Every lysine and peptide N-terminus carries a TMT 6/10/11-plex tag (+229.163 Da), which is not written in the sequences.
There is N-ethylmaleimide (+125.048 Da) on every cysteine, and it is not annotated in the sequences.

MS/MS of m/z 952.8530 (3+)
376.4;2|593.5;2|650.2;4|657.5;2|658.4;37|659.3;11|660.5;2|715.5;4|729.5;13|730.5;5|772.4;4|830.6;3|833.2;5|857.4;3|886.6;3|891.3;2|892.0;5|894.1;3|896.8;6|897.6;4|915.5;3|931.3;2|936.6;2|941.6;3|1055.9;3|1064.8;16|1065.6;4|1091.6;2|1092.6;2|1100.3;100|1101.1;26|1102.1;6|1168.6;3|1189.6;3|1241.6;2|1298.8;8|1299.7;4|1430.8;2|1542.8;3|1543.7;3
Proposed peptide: AVTESINQLIMLCTQQAPGQK
Posterior probability: 0.90
Formula: C118[13C]8H212N30[15N]2O38S2 | Monoisotopic mass: 2855.5291 Da | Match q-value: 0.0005 | Neutral mass: 2855.537 Da
Matched peaks:
376.4;2 [y(1)]|593.5;2 [?]|650.2;4 [?]|657.5;2 [?]|658.4;37 [y(4)]|659.3;11 [y(4) isotope]|660.5;2 [?]|715.5;4 [b(11)++]|729.5;13 [y(5)]|730.5;5 [y(5) isotope]|772.4;4 [?]|830.6;3 [b(6)]|833.2;5 [?]|857.4;3 [y(6)]|886.6;3 [?]|891.3;2 [?]|892.0;5 [?]|894.1;3 [?]|896.8;6 [?]|897.6;4 [?]|915.5;3 [?]|931.3;2 [?]|936.6;2 [b(14)++]|941.6;3 [?]|1055.9;3 [?]|1064.8;16 [b(16)++]|1065.6;4 [?]|1091.6;2 [?]|1092.6;2 [?]|1100.3;100 [b(17)++]|1101.1;26 [?]|1102.1;6 [?]|1168.6;3 [?]|1189.6;3 [?]|1241.6;2 [?]|1298.8;8 [b(10)]|1299.7;4 [b(10) isotope]|1430.8;2 [?]|1542.8;3 [b(12)]|1543.7;3 [b(12) isotope]

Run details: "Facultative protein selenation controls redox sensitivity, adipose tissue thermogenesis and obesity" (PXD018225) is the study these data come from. Species: Mus musculus. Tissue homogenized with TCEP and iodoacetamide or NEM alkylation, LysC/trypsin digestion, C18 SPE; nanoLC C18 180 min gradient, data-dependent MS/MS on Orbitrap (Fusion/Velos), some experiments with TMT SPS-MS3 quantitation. The sample was digested using trypsin. MS instrument: LTQ Orbitrap Velos | fragmentation: CID. Fragment m/z values are accurate only to about 0.5.